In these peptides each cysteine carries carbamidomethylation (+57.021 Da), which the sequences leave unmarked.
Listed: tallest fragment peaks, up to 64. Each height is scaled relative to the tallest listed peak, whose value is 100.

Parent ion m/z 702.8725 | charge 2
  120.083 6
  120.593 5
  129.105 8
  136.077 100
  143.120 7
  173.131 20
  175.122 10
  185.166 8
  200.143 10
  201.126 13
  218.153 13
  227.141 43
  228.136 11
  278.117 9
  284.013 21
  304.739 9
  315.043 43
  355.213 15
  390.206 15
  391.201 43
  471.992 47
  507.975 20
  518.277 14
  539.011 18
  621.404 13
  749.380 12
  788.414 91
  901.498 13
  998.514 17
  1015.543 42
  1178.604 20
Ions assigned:
mz,ion
129.105,y1-H2O
136.077,Imm-Y
200.143,y2-H2O
201.126,y2-NH3
218.153,y2
227.141,b2
228.136,int NI
278.117,int YN
355.213,y3
390.206,b3
391.201,int LYN
518.277,y4
788.414,y7
901.498,y8
998.514,y9-NH3
1015.543,y9
1178.604,y10
Sequence: [Acetyl]-ALYNIGNVYHAK
Reliability: 0.80
Not ruled out: [Acetyl]-ALYNLGNVYHAK (0.15)
Measured neutral mass: 1403.730 Da

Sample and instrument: Taxonomy: Homo sapiens. Digestion of the proteins employed trypsin. Fragmentation type: HCD.